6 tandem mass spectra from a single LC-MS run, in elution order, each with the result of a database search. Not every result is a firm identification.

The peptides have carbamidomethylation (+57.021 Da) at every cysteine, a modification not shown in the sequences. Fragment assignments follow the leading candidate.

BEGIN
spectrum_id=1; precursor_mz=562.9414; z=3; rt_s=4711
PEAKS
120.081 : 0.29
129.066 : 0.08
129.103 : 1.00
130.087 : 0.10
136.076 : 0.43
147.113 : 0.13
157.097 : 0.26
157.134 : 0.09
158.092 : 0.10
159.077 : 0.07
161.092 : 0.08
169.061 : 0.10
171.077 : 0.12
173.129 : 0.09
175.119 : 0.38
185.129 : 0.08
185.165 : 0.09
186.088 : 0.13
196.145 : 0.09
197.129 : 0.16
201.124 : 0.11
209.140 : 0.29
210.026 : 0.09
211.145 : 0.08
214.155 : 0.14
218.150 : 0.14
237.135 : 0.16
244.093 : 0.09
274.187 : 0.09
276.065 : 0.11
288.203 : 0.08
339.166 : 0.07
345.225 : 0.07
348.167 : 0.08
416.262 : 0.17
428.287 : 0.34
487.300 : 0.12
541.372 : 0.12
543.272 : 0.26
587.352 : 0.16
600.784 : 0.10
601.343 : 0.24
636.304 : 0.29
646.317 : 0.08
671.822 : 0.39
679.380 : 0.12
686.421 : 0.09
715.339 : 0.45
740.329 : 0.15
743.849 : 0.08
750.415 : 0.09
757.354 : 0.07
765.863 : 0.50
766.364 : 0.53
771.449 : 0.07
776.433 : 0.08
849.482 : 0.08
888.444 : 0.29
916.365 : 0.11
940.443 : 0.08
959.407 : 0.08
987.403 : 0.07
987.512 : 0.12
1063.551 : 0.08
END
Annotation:
| m/z | ion |
|---|---|
| 175.119 | y1 +R |
| 345.225 | y3 +IG |
| 416.262 | y4 +A |
| 487.300 | y5 +A |
| 601.343 | y6 +N |
| 771.449 | y8 +AV |
| 543.272 | y10^2 +YE[+21.9819] |
| 600.784 | y11^2 +D |
| 636.304 | y12^2 +A |
| 671.822 | y13^2 +A |
| 715.339 | y14^2 +S |
| 765.863 | y15^2 +T |
| 157.097 | b2 +GV |
| 916.365 | b9 |
| 987.403 | b10 +A |
| 158.092 | y1-NH3 |
| 757.354 | y15-NH3^2 |
| 129.103 | a2 |
| 959.407 | a10 |
| 157.134 | internal AI-CO |
| 159.077 | internal SA |
| 173.129 | internal VT-CO |
| 185.129 | internal AI |
| 186.088 | internal NA |
| 201.124 | internal VT |
| 136.076 | immonium Y |
| 766.364 | y15^2 iso1 |
Ranking:
1. GVTSAADYEAVNAAIGR with a sodium ion in place of a proton (+21.982 Da); the site is not settled, probability 90%

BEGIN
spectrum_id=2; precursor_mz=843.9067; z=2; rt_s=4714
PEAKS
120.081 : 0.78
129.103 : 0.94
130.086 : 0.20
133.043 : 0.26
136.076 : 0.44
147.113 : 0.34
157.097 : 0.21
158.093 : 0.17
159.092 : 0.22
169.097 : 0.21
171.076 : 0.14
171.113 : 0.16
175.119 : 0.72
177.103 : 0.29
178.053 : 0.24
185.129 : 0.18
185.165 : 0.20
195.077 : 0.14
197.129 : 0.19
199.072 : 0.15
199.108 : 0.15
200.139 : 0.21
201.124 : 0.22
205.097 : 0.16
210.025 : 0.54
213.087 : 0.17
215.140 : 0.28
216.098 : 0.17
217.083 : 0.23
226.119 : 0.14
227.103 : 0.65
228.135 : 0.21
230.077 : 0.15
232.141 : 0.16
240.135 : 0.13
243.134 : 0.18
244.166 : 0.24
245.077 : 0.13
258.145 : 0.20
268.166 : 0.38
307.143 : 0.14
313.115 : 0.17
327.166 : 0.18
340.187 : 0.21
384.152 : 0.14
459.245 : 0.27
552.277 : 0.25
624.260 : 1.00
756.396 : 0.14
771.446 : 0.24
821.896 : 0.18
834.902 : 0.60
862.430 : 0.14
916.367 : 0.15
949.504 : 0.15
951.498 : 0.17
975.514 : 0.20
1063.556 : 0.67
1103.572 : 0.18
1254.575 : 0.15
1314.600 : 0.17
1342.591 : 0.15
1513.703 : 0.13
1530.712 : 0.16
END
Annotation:
| m/z | ion |
|---|---|
| 175.119 | y1 +R |
| 232.141 | y2 +G |
| 771.446 | y8 |
| 1063.556 | y10 +YE |
| 1530.712 | y15 |
| 157.097 | b2 +GV |
| 258.145 | b3 +T |
| 624.260 | b7 |
| 916.367 | b9 +YE |
| 1342.591 | b14 |
| 158.093 | y1-NH3 |
| 1254.575 | y12-NH3 |
| 1513.703 | y15-NH3 |
| 240.135 | b3-H2O |
| 327.166 | b4-H2O |
| 129.103 | a2 |
| 1314.600 | a14 |
| 834.902 | precursor-H2O^2 |
| 136.076 | immonium Y |
Ranking:
1. GVTSAADYEAVNAAIGR with a sodium ion in place of a proton (+21.982 Da); the site is not settled, probability 40%

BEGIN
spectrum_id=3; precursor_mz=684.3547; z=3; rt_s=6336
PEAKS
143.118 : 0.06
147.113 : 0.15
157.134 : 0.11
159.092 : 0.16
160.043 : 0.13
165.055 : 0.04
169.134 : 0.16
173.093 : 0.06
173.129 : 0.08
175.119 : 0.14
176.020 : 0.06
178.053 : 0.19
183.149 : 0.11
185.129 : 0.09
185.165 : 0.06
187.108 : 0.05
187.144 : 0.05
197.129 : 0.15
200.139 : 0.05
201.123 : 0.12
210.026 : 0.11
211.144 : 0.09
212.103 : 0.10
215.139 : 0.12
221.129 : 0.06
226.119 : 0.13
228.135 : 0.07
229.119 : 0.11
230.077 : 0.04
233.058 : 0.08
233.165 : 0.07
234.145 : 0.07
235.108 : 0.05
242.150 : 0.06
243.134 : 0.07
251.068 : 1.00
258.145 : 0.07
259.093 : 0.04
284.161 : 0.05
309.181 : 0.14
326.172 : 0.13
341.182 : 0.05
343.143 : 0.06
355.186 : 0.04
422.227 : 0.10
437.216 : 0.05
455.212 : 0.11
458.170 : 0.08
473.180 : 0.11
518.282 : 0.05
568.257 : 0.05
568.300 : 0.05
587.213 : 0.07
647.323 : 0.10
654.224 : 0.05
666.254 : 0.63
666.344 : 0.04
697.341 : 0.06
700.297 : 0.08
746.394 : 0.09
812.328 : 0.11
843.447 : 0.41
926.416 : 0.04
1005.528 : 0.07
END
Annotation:
| m/z | ion |
|---|---|
| 147.113 | y1 +K |
| 518.282 | y4 +ELE |
| 647.323 | y5 +E |
| 746.394 | y6 +V |
| 843.447 | y7 +P |
| 422.227 | y7^2 |
| 185.129 | b2 +AL |
| 258.145 | y2-H2O |
| 157.134 | a2 |
Ranking:
1. ALPQPNMDELVPVEELEK, probability 90%

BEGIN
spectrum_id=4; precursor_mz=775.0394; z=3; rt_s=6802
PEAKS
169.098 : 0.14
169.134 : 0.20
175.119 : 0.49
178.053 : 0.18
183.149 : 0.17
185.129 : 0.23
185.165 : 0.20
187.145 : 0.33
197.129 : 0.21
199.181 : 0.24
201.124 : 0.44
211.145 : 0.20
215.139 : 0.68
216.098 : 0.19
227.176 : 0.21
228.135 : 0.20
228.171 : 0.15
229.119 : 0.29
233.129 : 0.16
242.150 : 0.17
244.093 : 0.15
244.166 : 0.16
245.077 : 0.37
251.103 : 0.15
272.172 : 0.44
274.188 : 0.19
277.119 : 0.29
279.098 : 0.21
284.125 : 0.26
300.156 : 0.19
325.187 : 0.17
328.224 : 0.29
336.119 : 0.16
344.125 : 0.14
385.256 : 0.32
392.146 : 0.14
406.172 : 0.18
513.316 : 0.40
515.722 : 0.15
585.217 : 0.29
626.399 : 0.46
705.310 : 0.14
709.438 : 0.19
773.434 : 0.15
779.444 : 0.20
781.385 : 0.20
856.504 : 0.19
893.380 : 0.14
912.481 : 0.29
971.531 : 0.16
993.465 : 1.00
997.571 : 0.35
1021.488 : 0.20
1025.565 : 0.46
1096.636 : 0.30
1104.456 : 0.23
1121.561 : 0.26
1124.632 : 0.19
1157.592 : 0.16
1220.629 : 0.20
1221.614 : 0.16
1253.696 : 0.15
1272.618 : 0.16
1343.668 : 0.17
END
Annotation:
| m/z | ion |
|---|---|
| 175.119 | y1 +R |
| 272.172 | y2 +P |
| 385.256 | y3 +L |
| 513.316 | y4 +Q |
| 626.399 | y5 +I |
| 773.434 | y6 +M[+15.9949] |
| 185.129 | b2 +AL |
| 300.156 | b3 +D |
| 705.310 | b6 +EFE |
| 709.438 | y6-CH4SO |
| 856.504 | y7-CH4SO |
| 971.531 | y8-CH4SO |
| 1157.592 | y10-CH4SO |
| 1272.618 | y11-CH4SO |
| 1343.668 | y12-CH4SO |
Ranking:
1. ALDEFEIPADGEDFM[+15.9949]IQLPR isolated at M+1, probability 99%

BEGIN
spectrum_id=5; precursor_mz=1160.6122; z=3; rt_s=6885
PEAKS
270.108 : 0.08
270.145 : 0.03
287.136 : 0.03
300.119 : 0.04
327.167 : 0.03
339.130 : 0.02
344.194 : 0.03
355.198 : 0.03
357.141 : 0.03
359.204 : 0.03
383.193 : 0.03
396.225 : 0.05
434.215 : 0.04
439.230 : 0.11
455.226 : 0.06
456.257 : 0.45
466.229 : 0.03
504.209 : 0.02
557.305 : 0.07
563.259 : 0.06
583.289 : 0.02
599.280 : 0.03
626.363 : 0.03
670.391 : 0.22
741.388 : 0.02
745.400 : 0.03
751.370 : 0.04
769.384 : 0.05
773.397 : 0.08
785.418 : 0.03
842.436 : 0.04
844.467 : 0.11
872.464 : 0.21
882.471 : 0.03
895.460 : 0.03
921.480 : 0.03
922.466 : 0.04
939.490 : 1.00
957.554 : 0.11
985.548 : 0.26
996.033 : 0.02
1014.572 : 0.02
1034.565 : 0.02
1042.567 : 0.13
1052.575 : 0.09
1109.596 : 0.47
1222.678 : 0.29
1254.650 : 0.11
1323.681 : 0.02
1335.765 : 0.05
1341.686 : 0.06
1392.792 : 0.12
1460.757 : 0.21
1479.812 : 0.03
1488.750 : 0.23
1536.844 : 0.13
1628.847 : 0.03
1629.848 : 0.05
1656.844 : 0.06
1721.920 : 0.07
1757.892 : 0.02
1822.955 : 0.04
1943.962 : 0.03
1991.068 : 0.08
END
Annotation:
| m/z | ion |
|---|---|
| 842.436 | b8 |
| 939.490 | b9 +P |
| 1052.575 | b10 +L |
| 921.480 | b9-H2O |
| 922.466 | b9-NH3 |
| 1034.565 | b10-H2O |
Ranking:
1. LQADVLN[+0.9840]SPLVLVARTDAEAATMIDSNIEPRR, probability 35%
2. LQ[+0.9840]ADVLNSPLVLVARTDAEAATMIDSNIEPRR, probability 10%
Too few site-determining ions to place the modification firmly.

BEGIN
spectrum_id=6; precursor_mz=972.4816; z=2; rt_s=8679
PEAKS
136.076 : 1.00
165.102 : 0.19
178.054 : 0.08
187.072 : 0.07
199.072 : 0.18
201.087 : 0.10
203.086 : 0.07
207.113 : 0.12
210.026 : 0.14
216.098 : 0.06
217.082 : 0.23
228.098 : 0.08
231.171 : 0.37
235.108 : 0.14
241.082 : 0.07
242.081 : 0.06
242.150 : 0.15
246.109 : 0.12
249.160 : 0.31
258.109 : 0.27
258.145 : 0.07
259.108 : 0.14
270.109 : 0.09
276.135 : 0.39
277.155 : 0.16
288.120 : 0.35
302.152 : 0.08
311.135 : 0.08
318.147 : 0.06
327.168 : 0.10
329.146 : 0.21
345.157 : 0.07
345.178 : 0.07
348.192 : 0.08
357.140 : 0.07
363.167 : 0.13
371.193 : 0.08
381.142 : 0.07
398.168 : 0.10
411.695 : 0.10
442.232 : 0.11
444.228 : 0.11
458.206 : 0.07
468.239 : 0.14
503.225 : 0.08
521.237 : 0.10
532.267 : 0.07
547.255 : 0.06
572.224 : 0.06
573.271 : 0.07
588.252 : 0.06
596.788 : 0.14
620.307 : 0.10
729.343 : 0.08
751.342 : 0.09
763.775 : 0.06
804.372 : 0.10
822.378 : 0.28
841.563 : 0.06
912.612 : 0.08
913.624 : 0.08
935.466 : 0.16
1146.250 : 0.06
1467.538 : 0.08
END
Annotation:
| m/z | ion |
|---|---|
| 231.171 | y2 +LV |
| 276.135 | b2 +FQ |
| 363.167 | b3 +S |
| 521.237 | b5 +SA |
| 620.307 | b6 +V |
| 751.342 | b7 +M |
| 822.378 | b8 +A |
| 935.466 | b9 +L |
| 259.108 | b2-NH3 |
| 345.157 | b3-H2O |
| 503.225 | b5-H2O |
| 804.372 | b8-H2O |
| 228.098 | internal SSA-H2O |
| 246.109 | internal SSA |
| 258.145 | internal SAV |
| 270.109 | internal EAS-H2O |
| 288.120 | internal EAS |
| 302.152 | internal AVM |
| 311.135 | internal QEA-H2O |
| 329.146 | internal QEA |
| 345.178 | internal SSAV |
| 348.192 | internal AYL |
| 371.193 | internal LQE |
| 442.232 | internal ALQE |
| 444.228 | internal MALQ |
| 136.076 | immonium Y |
Ranking:
1. FQSSAVMALQEASEAYLV, probability 90%

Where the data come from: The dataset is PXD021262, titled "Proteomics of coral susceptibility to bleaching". Experimental condition: organism: Montipora capitata; material: coral tissue and skeletal matrix. The enzyme used for digestion was trypsin. Fragmentation by HCD; spectra measured on Q Exactive.